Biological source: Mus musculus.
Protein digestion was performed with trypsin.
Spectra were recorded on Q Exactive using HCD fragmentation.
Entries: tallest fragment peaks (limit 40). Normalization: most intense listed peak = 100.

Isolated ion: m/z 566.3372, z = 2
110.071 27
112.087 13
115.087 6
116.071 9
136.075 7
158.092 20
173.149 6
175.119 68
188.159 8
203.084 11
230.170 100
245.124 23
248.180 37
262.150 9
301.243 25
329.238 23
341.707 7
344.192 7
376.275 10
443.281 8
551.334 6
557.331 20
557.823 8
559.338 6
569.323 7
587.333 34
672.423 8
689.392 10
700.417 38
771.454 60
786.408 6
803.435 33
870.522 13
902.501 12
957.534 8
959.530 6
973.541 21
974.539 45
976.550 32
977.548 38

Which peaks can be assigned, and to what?
R-NH3 immonium 112.09
y1-NH3+ 158.09
y1+ 175.12
intact tag 230.17
y2-NH3+ 245.12
y2+ 262.15
a1+ 301.24
b1+ 329.24
y3-NH3+ 344.19
b2+ 443.28
precursor-H2O++ 557.33
precursor-NH3++ 557.82
a4+ 559.34
b4-H2O+ 569.32
b4+ 587.33
a5+ 672.42
y7+ 689.39
b5+ 700.42
b6+ 771.45
y8-NH3+ 786.41
y8+ 803.44
b7+ 870.52

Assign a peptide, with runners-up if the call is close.
[TMT6plex]-VNGSLAVSR, probability 0.99